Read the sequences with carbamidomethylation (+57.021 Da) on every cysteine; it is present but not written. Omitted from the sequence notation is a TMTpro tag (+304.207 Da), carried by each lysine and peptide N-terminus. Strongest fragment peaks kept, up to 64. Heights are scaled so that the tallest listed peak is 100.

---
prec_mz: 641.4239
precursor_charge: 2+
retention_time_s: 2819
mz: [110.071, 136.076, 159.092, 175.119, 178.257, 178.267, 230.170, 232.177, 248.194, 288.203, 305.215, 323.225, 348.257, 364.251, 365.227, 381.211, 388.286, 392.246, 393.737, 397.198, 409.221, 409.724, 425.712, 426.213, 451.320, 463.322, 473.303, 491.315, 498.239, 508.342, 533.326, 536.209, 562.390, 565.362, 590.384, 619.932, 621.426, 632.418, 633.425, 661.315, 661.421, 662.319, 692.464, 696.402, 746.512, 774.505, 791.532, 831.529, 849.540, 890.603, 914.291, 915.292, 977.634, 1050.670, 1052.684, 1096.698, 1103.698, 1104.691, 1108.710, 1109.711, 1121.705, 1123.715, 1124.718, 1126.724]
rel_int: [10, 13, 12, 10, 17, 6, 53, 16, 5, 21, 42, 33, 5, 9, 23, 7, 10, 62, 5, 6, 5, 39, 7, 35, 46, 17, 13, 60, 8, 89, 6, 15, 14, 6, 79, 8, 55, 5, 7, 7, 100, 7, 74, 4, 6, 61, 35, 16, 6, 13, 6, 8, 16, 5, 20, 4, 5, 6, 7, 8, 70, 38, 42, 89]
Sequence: SVVALGK, probability 0.99
Modified residues: only the fixed ones; Formula: C46[13C]14H106N10[15N]4O15; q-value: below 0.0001; Protein: Enoyl-CoA hydratase domain-containing protein 3, mitochondrial (Echdc3, Q9D7J9); Residues: 246-252; Measured neutral mass: 1280.833 Da; Residues the ladder does not order: none
Assignments:
b4: 661.421
y2: 508.342
b3: 590.384
y4: 692.464
b1: 392.246
b5: 774.505
b2: 491.315
y3: 621.426
y1: 451.320
tag ion: 305.215
y5: 791.532
a2: 463.322
b6: 831.529
a3: 562.390
b2-H2O: 473.303
y6: 890.603
a1: 364.251
a4: 633.425
a5: 746.512
precursor-H2O 2+: 632.418

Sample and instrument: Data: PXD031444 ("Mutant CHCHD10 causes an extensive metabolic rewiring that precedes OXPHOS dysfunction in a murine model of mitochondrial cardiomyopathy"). The analysed material came from Mus musculus. Sample details: material: heart. The digest was prepared with trypsin. Acquisition: HCD on Orbitrap Fusion Lumos.